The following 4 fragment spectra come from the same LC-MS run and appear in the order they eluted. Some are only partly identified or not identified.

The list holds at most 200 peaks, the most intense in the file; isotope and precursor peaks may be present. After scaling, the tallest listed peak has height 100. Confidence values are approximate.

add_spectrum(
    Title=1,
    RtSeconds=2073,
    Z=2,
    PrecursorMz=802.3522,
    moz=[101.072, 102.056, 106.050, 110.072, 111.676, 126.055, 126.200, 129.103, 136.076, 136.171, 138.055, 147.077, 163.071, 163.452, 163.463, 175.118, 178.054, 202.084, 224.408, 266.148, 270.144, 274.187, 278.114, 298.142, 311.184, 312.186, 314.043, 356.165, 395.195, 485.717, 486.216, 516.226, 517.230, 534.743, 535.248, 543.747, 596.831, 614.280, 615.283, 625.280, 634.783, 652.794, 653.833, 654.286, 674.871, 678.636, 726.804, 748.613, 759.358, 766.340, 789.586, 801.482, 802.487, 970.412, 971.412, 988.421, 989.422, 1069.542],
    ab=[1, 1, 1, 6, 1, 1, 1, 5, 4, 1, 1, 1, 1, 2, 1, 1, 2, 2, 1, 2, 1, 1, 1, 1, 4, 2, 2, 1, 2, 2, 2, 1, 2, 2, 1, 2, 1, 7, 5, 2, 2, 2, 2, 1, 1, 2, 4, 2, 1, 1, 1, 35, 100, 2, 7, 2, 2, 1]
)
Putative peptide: YNTHHTFSPPAEGGS with an M+2 precursor (possible)
Annotated peaks:
* 102.056 = immonium E
* 106.050 = y1
* 110.072 = immonium H
* 136.076 = immonium Y
* 163.071 = y2
* 202.084 = y3-H2O
* 266.148 = int(PPA)
* 278.114 = b2
* 298.142 = int(PAE)
* 395.195 = int(PPAE)
* 485.717 = b8-H2O²⁺
* 486.216 = b8-H2O²⁺ 13C
* 516.226 = b4
* 517.230 = y6
* 534.743 = y11-H2O²⁺
* 535.248 = y11-H2O²⁺ 13C
* 543.747 = y11²⁺
* 614.280 = y7
* 615.283 = y7 13C
* 970.412 = b8-H2O
* 971.412 = b8-NH3
* 988.421 = b8
* 989.422 = b8 13C

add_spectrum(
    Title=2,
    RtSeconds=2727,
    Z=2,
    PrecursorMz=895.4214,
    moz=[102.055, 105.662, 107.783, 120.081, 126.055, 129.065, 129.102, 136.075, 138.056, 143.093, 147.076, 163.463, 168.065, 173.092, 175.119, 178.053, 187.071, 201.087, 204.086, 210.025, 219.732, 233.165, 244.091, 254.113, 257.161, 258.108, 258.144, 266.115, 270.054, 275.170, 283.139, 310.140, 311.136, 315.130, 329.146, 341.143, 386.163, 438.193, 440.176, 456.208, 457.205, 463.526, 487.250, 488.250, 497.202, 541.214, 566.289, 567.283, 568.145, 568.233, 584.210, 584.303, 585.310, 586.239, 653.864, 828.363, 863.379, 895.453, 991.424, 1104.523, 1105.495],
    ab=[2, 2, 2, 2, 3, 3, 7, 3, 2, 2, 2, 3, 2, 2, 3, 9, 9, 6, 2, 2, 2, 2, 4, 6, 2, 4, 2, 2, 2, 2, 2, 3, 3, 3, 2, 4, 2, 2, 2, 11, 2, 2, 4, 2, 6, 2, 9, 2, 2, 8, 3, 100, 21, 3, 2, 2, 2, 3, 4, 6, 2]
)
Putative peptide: EAAGEGAVLYEDPPDQK with an M+1 precursor (confident)
Formula: C77H117N19O30 | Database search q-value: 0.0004 | Organism: Sus scrofa
Annotated peaks:
* 102.055 = a1
* 129.065 = int(AG)
* 129.102 = y1-H2O
* 136.075 = immonium Y
* 173.092 = a2
* 187.071 = int(GE)
* 201.087 = b2
* 244.091 = int(DQ)
* 254.113 = b3-H2O
* 257.161 = y2-H2O
* 258.108 = int(AGE)
* 258.144 = y2-NH3
* 275.170 = y2
* 310.140 = int(DPP)
* 311.136 = b4-H2O
* 315.130 = int(AGEG)
* 329.146 = b4
* 341.143 = int(PDQ)
* 440.176 = b5-H2O
* 487.250 = y4
* 488.250 = y4 13C
* 497.202 = b6-H2O
* 566.289 = y5-H2O
* 567.283 = y5-NH3
* 568.233 = b7-H2O
* 584.303 = y5
* 585.310 = y5 13C
* 586.239 = b7
* 828.363 = y7
* 991.424 = y8
* 1104.523 = y9

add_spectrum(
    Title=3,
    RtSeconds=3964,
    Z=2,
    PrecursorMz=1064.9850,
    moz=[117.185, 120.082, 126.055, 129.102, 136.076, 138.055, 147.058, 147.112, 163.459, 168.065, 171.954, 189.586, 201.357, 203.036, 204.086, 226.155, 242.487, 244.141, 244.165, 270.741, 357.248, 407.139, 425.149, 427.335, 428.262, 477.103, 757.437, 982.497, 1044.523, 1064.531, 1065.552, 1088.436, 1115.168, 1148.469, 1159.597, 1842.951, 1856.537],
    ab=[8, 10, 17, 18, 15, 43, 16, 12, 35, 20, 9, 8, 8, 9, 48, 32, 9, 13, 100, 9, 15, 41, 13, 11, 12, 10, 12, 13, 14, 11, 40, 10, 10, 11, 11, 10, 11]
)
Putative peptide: C[+71.0371]SYTEDAQC[+71.0371]IDGTIEIPK with an M+1 precursor (probable)
Annotated peaks:
* 129.102 = y1-H2O
* 136.076 = immonium Y
* 147.058 = a1
* 147.112 = y1
* 226.155 = y2-H2O
* 244.165 = y2
* 357.248 = y3
* 407.139 = b3-H2O
* 425.149 = b3
* 757.437 = y7
* 1159.597 = y10

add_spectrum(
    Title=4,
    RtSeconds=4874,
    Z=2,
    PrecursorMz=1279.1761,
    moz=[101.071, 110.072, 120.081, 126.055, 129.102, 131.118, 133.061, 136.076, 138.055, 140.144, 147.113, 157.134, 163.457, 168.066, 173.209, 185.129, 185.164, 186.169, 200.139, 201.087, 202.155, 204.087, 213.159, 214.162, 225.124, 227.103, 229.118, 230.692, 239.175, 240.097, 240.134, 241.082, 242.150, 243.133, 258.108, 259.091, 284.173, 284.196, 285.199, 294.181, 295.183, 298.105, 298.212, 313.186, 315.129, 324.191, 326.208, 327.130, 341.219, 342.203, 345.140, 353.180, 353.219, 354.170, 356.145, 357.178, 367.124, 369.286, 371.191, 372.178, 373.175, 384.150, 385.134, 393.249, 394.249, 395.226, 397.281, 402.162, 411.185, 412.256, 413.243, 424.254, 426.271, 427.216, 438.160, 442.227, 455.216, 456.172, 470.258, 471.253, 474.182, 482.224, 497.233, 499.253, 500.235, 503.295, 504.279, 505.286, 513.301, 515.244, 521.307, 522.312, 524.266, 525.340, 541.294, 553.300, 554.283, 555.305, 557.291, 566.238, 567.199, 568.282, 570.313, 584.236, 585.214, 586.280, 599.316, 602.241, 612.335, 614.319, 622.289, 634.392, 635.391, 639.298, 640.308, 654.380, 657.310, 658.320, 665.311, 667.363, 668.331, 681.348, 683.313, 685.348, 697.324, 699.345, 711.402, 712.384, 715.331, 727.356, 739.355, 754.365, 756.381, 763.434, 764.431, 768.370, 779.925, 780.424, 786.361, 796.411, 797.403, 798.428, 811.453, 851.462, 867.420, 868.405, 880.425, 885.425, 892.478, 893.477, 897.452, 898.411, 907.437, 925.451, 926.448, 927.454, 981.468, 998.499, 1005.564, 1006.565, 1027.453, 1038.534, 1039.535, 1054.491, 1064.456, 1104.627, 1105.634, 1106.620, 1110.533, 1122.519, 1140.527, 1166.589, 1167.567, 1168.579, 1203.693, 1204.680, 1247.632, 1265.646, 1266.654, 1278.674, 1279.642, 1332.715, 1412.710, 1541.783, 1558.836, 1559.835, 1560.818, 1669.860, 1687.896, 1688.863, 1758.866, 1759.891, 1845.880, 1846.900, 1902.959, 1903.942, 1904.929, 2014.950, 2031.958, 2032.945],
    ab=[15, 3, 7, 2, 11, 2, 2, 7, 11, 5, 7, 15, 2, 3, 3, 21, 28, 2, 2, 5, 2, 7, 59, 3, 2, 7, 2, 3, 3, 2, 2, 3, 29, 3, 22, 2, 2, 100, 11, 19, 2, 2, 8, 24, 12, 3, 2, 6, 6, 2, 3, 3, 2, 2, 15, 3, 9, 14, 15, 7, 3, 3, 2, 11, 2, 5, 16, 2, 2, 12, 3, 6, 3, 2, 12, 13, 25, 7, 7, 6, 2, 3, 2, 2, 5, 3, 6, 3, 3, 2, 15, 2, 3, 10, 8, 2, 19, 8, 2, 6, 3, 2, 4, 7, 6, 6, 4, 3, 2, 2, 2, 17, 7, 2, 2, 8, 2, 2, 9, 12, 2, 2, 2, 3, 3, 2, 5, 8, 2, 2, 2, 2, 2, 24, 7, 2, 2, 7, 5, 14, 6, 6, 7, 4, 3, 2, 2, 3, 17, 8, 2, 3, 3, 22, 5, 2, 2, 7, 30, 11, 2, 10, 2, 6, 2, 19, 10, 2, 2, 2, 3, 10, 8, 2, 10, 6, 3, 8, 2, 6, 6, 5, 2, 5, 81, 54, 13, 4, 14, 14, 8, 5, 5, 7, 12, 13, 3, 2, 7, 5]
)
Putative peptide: VIALQEGSAEPEEVVLEELQVFK with an M+1 precursor (confident)
Formula: C115H186N26O39 | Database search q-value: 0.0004
Annotated peaks:
* 101.071 = immonium Q
* 120.081 = immonium F
* 129.102 = y1-H2O
* 147.113 = y1
* 157.134 = int(IA-CO)
* 185.129 = int(IA)
* 185.164 = a2
* 186.169 = a2 13C
* 201.087 = int(AE)
* 213.159 = b2
* 214.162 = b2 13C
* 225.124 = int(LE-H2O)
* 227.103 = int(EP)
* 229.118 = int(EV)
* 240.097 = int(QE-H2O)
* 241.082 = int(EE-H2O)
* 242.150 = int(LQ)
* 243.133 = int(LE)
* 258.108 = int(QE)
* 259.091 = int(EE)
* 284.196 = b3
* 285.199 = b3 13C
* 294.181 = y2
* 295.183 = y2 13C
* 298.212 = int(IAL)
* 313.186 = int(ALQ)
* 315.129 = int(QEG)
* 324.191 = int(VLE-H2O)
* 341.219 = int(LQV)
* 342.203 = int(VLE)
* 345.140 = int(EGSA)
* 353.180 = int(LQE-H2O)
* 356.145 = int(EPE)
* 369.286 = a4
* 371.191 = int(LQE)
* 372.178 = int(LEE)
* 393.249 = y3
* 394.249 = y3 13C
* 397.281 = b4
* 402.162 = int(QEGS)
* 426.271 = int(IALQ)
* 442.227 = int(ALQE)
* 455.216 = int(PEEV)
* 470.258 = int(ELQV)
* 500.235 = int(EELQ)
* 503.295 = y4-H2O
* 504.279 = y4-NH3
* 505.286 = y4-NH3 13C
* 521.307 = y4
* 522.312 = y4 13C
* 525.340 = b5
* 554.283 = int(PEEVV)
* 634.392 = y5
* 635.391 = y5 13C
* 654.380 = b6
* 667.363 = int(PEEVVL)
* 711.402 = b7
* 763.434 = y6
* 764.431 = y6 13C
* 779.925 = y13²⁺
* 780.424 = b8-H2O
* 798.428 = b8
* 851.462 = b9-H2O
* 892.478 = y7
* 893.477 = y7 13C
* 1005.564 = y8
* 1006.565 = y8 13C
* 1104.627 = y9
* 1105.634 = y9 13C
* 1203.693 = y10
* 1278.674 = precursor²⁺
* 1558.836 = y13
* 1559.835 = y13 13C
* 1669.860 = y14-H2O
* 1902.959 = y17

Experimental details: Derived from Sus scrofa domesticus. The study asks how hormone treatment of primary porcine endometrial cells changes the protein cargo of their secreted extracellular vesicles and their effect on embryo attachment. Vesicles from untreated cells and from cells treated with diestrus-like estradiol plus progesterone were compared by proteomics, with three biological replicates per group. Conditions of this sample: strain: primary endometrial cells; material: extracellular vesicles from cell culture medium; medium: DMEM without fetal bovine serum. Proteolytic enzyme: trypsin. MS instrument: Q Exactive.